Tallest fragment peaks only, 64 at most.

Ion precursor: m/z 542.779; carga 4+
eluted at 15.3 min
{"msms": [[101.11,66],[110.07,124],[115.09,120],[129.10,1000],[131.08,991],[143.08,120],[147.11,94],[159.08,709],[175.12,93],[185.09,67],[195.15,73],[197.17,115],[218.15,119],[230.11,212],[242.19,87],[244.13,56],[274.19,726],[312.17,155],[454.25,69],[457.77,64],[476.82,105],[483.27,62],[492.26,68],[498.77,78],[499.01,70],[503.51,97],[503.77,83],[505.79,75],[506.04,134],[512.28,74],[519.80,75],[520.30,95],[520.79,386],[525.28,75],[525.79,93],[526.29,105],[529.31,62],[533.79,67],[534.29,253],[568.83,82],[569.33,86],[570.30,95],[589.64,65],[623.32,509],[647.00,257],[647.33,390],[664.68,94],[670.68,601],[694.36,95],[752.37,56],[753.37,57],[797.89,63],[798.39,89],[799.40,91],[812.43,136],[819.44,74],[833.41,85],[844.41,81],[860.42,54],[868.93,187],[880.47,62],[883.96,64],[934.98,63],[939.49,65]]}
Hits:
* SAAATEEEKDKKKEPHDVR (prob. 0.99)
Modified residues: none; Calculated monoisotopic mass: 2167.0869 Da; Organism: Homo sapiens; Precursor neutral mass: 2167.087 Da; Residues whose order the peaks leave open: A4-T5, E7-D10, P15-D17
Interpreted peaks:
m/z 101.11: imm(K)
m/z 110.07: imm(H)
m/z 115.09: internal-AA-CO
m/z 131.08: a2
m/z 143.08: internal-AA
m/z 159.08: b2
m/z 175.12: y1
m/z 230.11: b3
m/z 244.13: internal-KD
m/z 274.19: y2
m/z 312.17: y5++
m/z 492.26: internal-KEPH
m/z 568.83: y9++
m/z 569.33: y9++ isotope
m/z 589.64: y14+++
m/z 623.32: y5
m/z 647.00: y16+++
m/z 647.33: y16+++ isotope
m/z 670.68: y17+++
m/z 694.36: y18+++
m/z 752.37: y6
m/z 819.44: y13++
m/z 880.47: y7
m/z 883.96: y14++

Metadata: The sample was taken from Homo sapiens. Conditions of this sample: strain: HEK293T; medium: DMEM with 10% fetal calf serum and 2 mM glutamine; method: Q Exactive, HCD, label-free. Protease: trypsin. Fragmentation | HCD.